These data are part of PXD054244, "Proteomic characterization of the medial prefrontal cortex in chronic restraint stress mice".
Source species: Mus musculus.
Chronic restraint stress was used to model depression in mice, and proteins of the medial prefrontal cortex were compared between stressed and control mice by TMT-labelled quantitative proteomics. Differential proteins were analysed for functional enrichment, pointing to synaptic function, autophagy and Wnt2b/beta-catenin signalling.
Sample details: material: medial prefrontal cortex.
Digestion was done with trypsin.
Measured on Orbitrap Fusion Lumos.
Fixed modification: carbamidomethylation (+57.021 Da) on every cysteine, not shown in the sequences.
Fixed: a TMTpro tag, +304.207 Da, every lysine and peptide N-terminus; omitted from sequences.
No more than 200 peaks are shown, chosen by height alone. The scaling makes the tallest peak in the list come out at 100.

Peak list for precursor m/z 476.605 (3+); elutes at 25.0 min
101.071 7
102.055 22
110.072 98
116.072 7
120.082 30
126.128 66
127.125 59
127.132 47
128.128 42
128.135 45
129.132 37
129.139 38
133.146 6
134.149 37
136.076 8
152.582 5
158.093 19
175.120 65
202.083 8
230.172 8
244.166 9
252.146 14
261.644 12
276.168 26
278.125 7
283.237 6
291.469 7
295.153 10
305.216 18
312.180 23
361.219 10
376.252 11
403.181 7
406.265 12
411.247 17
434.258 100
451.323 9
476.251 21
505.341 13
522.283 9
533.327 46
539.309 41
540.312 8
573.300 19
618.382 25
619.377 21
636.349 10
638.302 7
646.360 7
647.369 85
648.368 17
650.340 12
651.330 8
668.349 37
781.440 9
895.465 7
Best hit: EVNLEQVHR (99%)
Modified residues: only the fixed ones; Formula: C55[13C]7H103N17[15N]2O19; Calculated monoisotopic mass: 1426.7853 Da; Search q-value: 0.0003; Source protein: Glutamate receptor ionotropic, delta-1 (Grid1, Q61627); Position in protein: 870-878; Species: Mus musculus; Order not shown by the fragments: none
Ions assigned:
101.071,imm Q
102.055,imm E
110.072,imm H
126.128,reporter
127.125,reporter
127.132,reporter
128.128,reporter
128.135,reporter
129.132,reporter
129.139,reporter
133.146,reporter
134.149,reporter
158.093,y1-NH3
175.120,y1
261.644,y4-NH3^2
295.153,y2-NH3
305.216,whole tag
312.180,y2
406.265,a1
411.247,y3
434.258,b1
505.341,a2
522.283,y4-NH3
533.327,b2
539.309,y4
540.312,y4+i
619.377,a3
647.369,b3
648.368,b3+i
650.340,y5-H2O
651.330,y5-NH3
668.349,y5
781.440,y6
895.465,y7